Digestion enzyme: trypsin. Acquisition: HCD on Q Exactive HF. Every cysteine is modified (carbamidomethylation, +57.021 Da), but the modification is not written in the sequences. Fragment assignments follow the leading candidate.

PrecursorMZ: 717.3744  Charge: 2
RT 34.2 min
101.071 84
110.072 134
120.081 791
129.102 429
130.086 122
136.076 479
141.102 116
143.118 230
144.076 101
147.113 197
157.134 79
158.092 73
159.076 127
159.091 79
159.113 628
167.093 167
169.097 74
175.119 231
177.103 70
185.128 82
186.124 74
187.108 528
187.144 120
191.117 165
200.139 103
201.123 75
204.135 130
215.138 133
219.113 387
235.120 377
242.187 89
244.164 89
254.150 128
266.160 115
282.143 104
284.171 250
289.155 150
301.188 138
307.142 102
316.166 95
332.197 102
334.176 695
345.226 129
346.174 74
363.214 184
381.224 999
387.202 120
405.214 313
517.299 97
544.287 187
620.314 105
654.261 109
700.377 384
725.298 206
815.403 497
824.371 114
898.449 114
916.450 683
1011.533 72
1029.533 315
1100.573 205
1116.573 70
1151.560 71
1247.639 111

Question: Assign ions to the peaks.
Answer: y1 +K 147.113 | y2 +H 284.171 | y3 +P 381.224 | y4 +Y 544.287 | y6 +GV 700.377 | y7 +N(+0.98) 815.403 | y8 +T 916.450 | y9 +L 1029.533 | y10 +A 1100.573 | y11 +F 1247.639 | b2 +SV 187.108 | b3 +F 334.176 | b4 +A 405.214 | y1-H2O 129.102 | y1-NH3 130.086 | y2-H2O 266.160 | y3-H2O 363.214 | y8-H2O 898.449 | y9-H2O 1011.533 | b2-H2O 169.097 | b3-H2O 316.166 | b4-H2O 387.202 | a2 159.113 | int(AL-CO) 157.134 | int(AL) 185.128 | int(LT-CO) 187.144 | int(FA-CO) 191.117 | int(LT) 215.138 | int(FA) 219.113 | int(PH) 235.120 | int(FAL) 332.197 | immonium H 110.072 | immonium F 120.081 | immonium Y 136.076

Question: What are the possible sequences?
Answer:
1. SVFALTN(+0.98)GVYPHK [99%]

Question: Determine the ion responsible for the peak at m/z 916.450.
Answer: Peak at m/z 916.450, assigned y8: the last 8 residues (TNGVYPHK), charge 1+.